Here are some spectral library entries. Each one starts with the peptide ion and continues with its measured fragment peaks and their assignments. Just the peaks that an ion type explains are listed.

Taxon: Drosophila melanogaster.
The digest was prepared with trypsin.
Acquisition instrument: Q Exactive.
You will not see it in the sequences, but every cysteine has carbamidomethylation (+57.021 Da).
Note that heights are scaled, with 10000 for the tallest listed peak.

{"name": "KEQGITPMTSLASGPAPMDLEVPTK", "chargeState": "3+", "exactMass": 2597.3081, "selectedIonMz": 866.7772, "msms": [[201.106, 1187, "internal PM-CO"], [229.100, 1541, "internal PM"], [240.134, 1096, "b(2)-H2O+"], [242.114, 1310, "internal SGP"], [344.128, 2435, "internal PMD"], [345.213, 9926, "y(3)+"], [444.282, 2895, "y(4)+"], [515.269, 5550, "y(9)++"], [528.264, 2098, "b(10)-H2O++"], [556.307, 3102, "b(5)+"], [586.253, 2898, "internal PMDLE"], [599.315, 1699, "y(11)++"], [629.333, 1104, "b(12)++"], [639.353, 1314, "b(6)-H2O+"], [657.351, 3573, "b(6)+"], [685.327, 3838, "internal PMDLEV"], [686.416, 1498, "y(6)+"], [801.434, 1154, "y(7)+"], [885.446, 2097, "b(8)+"], [932.481, 1205, "y(8)+"], [1029.527, 10000, "y(9)+"], [1055.514, 4172, "b(10)-H2O+"], [1073.533, 4474, "b(10)+"], [1186.604, 1669, "b(11)+"], [1197.617, 8934, "y(11)+"], [1254.641, 3166, "y(12)+"], [1257.658, 1204, "b(12)+"], [1341.665, 4541, "y(13)+"], [1344.698, 1955, "b(13)+"], [1401.713, 2888, "b(14)+"], [1412.690, 1798, "y(14)+"], [1413.701, 1803, "y(14)+ isotope"]]}
Confidence: firm

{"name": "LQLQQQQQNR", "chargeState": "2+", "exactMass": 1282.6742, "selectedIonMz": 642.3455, "msms": [[101.071, 1775, "immonium Q"], [175.119, 2096, "y(1)+"], [214.155, 1737, "a(2)+"], [225.123, 1685, "b(2)-NH3+"], [242.149, 10000, "b(2)+"], [257.123, 970, "internal QQ"], [355.236, 1234, "b(3)+"], [417.220, 1511, "y(3)+"], [545.275, 1930, "y(4)+"], [673.333, 2250, "y(5)+"], [784.373, 1790, "y(6)-NH3+"], [801.399, 5352, "y(6)+"], [912.420, 1936, "y(7)-NH3+"], [929.445, 3645, "y(7)+"], [1042.543, 7832, "y(8)+"], [1153.560, 1093, "y(9)-NH3+"]]}
Confidence: firm

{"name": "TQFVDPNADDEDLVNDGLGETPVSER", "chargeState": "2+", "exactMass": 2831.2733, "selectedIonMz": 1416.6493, "msms": [[212.103, 814, "b(2)-H2O+"], [230.114, 10000, "b(2)+"], [283.140, 1008, "internal PNA"], [327.128, 502, "internal DPN"], [362.173, 900, "internal FVD"], [377.181, 6860, "b(3)+"], [391.193, 2788, "y(3)+"], [398.168, 1885, "internal DPNA"], [448.255, 688, "a(4)+"], [476.250, 1360, "b(4)+"], [513.194, 2013, "internal PNADD"], [573.265, 535, "b(5)-H2O+"], [574.245, 494, "b(5)-NH3+"], [587.315, 8369, "y(5)+"], [591.277, 2207, "b(5)+"], [642.240, 580, "internal PNADDE"], [688.362, 4849, "y(6)+"], [817.409, 922, "y(7)+"], [873.417, 779, "b(8)+"], [874.428, 6001, "y(8)+"], [987.515, 844, "y(9)+"], [1044.532, 7964, "y(10)+"], [1112.998, 793, "y(21)-NH3++"], [1121.507, 1761, "y(21)++"], [1159.554, 2341, "y(11)+"], [1273.604, 7275, "y(12)+"], [1372.683, 3530, "y(13)+"], [1460.606, 560, "b(13)+"], [1485.753, 2411, "y(14)+"], [1600.777, 1888, "y(15)+"], [1729.841, 1255, "y(16)+"], [1844.854, 1710, "y(17)+"], [1845.851, 2158, "y(17)+ isotope"], [1959.881, 2106, "y(18)+"], [1960.884, 2788, "y(18)+ isotope"], [2030.900, 836, "y(19)+"], [2031.901, 1582, "y(19)+ isotope"], [2241.998, 6733, "y(21)+"], [2339.980, 759, "y(22)-NH3+"], [2357.045, 2622, "y(22)+"]]}
Confidence: firm

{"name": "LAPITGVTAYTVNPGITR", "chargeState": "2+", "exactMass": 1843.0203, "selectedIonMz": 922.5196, "msms": [[175.119, 559, "y(1)+"], [185.128, 549, "b(2)+"], [276.167, 688, "y(2)+"], [282.181, 1563, "b(3)+"], [294.180, 1207, "internal PIT-H2O"], [312.192, 2400, "internal PIT"], [369.213, 1958, "internal PITG"], [468.278, 1841, "internal PITGV"], [543.326, 2388, "y(5)+"], [569.332, 610, "internal PITGVT"], [657.366, 1915, "y(6)+"], [756.435, 1360, "y(7)+"], [821.454, 839, "y(16)-H2O++"], [830.459, 1553, "y(16)++"], [857.485, 3109, "y(8)+"], [1020.546, 4468, "y(9)+"], [1091.582, 3903, "y(10)+"], [1192.633, 10000, "y(11)+"], [1291.691, 1821, "y(12)+"], [1348.722, 4672, "y(13)+"], [1449.771, 6201, "y(14)+"], [1562.840, 883, "y(15)+"]]}
Confidence: firm